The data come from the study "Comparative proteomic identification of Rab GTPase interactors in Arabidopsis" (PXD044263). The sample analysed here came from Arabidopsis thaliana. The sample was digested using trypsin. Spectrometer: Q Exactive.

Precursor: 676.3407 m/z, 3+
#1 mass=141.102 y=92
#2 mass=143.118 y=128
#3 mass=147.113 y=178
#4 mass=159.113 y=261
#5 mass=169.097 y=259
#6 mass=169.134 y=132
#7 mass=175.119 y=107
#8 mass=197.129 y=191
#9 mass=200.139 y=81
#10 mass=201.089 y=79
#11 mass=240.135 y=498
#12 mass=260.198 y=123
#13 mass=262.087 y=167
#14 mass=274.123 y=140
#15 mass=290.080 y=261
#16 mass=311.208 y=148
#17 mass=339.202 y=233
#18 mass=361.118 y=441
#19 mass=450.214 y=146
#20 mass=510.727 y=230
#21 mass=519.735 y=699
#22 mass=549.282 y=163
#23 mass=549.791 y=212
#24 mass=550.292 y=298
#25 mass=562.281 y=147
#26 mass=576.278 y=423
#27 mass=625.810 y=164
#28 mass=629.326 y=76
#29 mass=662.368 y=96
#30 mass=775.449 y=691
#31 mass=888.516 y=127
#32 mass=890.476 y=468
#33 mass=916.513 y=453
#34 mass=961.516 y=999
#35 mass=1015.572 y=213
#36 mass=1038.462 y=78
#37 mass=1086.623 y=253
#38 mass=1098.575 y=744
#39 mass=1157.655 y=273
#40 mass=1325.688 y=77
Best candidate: IC(+57.02)EAVENLHADLLVMGSR
Certainty: high
Mods: carbamidomethylation on C2
Elemental formula: C85H143N25O28S2
Backbone bonds with an ion: 9 of 17
Order not fixed by the main ion series: I1-C2, E3-L8, M15-S17
Identified fragments:
* 175.12 = y1
* 274.12 = b2
* 361.12 = internal C(+57.02)EA
* 450.21 = y4
* 549.28 = y5
* 549.79 = y10 2+
* 662.37 = y6
* 775.45 = y7
* 890.48 = y8
* 961.52 = y9
* 1098.58 = y10